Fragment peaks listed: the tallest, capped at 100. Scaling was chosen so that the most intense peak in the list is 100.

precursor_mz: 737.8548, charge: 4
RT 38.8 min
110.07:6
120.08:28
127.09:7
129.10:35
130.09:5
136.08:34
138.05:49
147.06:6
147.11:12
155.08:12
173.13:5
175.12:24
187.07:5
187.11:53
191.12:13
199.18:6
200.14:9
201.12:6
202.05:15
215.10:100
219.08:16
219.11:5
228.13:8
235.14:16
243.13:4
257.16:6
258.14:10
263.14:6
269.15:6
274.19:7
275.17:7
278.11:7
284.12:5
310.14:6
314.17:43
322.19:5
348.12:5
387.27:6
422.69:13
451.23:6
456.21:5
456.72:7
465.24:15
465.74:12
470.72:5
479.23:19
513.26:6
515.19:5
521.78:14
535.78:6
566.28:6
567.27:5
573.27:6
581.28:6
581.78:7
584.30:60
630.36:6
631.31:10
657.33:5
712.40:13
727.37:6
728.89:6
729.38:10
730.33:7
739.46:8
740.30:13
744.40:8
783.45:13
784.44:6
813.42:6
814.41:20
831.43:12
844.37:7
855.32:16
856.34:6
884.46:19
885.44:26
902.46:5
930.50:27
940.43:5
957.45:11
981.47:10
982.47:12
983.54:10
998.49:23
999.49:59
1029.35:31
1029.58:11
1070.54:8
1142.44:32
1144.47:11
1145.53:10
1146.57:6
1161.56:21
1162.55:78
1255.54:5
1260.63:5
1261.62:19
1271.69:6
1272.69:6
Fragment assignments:
ion	m/z
y5	584.30
y1-H2O	129.10
immonium F	120.08
y8	930.50
b2	219.08
y6	712.40
y7	783.45
y1	147.11
b2-CH4SO	155.08
y9	1029.58
y2-NH3	258.14
y2	275.17
y2-H2O	257.16
y11 isotope	1272.69
y11	1271.69
y1-NH3	130.09
y5-NH3	567.27
b3	348.12
b3-CH4SO	284.12
Call: AM[Oxidation]EEMNGKDLEGENIEIVFAKPPDQK
Match confidence: 0.90
Runners-up: n/a
PTMs: oxidation on M2 | Molecular formula: C126H202N32O45S2 | Precursor error: -1.4 ppm | Share of listed intensity explained: 20% | Bonds covered: 10 of 25 | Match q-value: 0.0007 | Protein: Heterogeneous nuclear ribonucleoprotein Q (SYNCRIP, O60506)

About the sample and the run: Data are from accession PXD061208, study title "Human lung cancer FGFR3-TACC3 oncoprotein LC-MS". The sample is from Homo sapiens. Experimental condition: strain: A549; material: cell lysate immunoprecipitate; genotype: FGFR3 overexpression; extract: anti-FLAG immunoprecipitation. Protein digestion was performed with trypsin. Peptides were fragmented with HCD and the spectra were recorded on Orbitrap Exploris 480.